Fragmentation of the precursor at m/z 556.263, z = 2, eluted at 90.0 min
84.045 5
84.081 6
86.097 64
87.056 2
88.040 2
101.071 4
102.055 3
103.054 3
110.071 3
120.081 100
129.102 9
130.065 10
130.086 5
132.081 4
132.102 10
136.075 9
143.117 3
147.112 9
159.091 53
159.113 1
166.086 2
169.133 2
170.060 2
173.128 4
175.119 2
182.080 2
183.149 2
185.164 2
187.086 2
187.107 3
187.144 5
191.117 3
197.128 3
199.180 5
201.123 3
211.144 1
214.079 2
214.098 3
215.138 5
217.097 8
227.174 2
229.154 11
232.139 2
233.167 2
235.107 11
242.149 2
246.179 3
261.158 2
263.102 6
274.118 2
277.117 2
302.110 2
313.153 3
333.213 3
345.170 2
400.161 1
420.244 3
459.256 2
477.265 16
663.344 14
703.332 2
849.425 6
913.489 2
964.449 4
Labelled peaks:
84.081	Imm-K-NH3
88.040	Imm-D
120.081	Imm-F
129.102	y_1-H2O
130.086	y_1-NH3
147.112	y_1
159.091	Imm-W
159.113	int(SV-CO)
187.107	int(SV)
229.154	y_2-NH3
235.107	a_2
246.179	y_2
263.102	b_2
274.118	int(DW-CO)
302.110	int(DW)
333.213	y_3
420.244	y_4
459.256	y_5-H2O
477.265	y_5
663.344	y_6
849.425	y_7
964.449	y_8
Potential peptides:
* FDWWGSSVK (0.99)
Modified residues: none
Calculated mass: 1110.5134 Da
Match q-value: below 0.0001
Protein's organism: Danio rerio
Measured neutral mass: 1110.511 Da

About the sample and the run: The sample under study is from Danio rerio. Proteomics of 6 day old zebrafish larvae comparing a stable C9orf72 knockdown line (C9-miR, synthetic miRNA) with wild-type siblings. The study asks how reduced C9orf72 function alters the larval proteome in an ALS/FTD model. Sample details: material: whole larvae; time: 6 days post fertilization. The digest was prepared with trypsin. Recorded on Q Exactive.